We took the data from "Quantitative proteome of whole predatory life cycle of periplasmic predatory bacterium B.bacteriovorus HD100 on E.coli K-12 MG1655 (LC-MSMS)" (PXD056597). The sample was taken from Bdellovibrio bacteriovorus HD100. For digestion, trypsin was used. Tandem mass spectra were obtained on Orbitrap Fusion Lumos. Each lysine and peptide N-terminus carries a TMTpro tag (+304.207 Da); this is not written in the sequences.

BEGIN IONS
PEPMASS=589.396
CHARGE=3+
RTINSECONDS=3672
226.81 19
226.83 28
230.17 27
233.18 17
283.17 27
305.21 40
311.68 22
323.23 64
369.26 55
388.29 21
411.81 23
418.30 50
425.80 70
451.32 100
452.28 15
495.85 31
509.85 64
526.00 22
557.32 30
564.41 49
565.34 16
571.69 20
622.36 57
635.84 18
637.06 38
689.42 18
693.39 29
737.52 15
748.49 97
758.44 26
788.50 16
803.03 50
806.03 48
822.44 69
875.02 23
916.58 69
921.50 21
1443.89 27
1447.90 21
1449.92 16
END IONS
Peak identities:
451.32 y1 +K
564.41 y2 +L
748.49 y4 +PS
916.58 y6 +PA
737.52 b1 +K
369.26 b1(2+)
425.80 b2(2+) +L
509.85 b4(2+) +PA
305.21 whole tag
Best hit: KLPAPSLK (confidence 0.99)
Mods: only the fixed ones | Chemical formula: C64[13C]21H147N13[15N]6O19 | Calculated monoisotopic mass: 1765.1647 Da | Backbone bonds with an ion: 5 of 7 | Measured neutral mass: 1765.166 Da